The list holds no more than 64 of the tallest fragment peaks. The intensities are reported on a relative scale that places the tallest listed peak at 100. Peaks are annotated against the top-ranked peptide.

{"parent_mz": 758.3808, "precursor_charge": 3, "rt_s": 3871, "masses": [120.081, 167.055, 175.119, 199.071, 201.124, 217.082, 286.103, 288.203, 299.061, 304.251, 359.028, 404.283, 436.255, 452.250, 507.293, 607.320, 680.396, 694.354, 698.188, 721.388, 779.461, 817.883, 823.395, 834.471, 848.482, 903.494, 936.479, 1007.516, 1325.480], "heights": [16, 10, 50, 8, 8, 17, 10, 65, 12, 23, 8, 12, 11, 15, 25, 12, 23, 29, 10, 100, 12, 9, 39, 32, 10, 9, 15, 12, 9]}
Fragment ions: 120.081 [immonium F], 175.119 [y1], 199.071 [internal SE-H2O], 201.124 [internal IS], 217.082 [internal SE], 288.203 [y2], 436.255 [b1], 507.293 [b2], 607.320 [y5], 694.354 [y6], 721.388 [b4], 823.395 [y7], 834.471 [b5], 903.494 [b6-H2O], 936.479 [y8], 1007.516 [y9]
Top hit: [TMTpro]-MAVDISESEAIESGFDIR (prob. 0.99)
Modifications: a TMTpro tag on the N-terminus; Formula: C91[13C]7H158N22[15N]2O35S; Theoretical neutral mass: 2272.1218 Da; Explained intensity: 73%; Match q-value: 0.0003; From protein: Titin (Ttn, A2ASS6); Position in protein: 1281-1298; Residues whose order the peaks leave open: V3-D4, S6-E9, G14-D16

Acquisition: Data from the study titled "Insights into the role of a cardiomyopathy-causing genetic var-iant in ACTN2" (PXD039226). Source organism: Mus musculus. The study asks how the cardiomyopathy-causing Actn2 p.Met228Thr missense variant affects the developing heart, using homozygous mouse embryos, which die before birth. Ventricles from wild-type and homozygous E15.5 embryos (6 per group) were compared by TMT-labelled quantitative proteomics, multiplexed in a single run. Protein cleavage by trypsin. Which instrument? Q Exactive HF.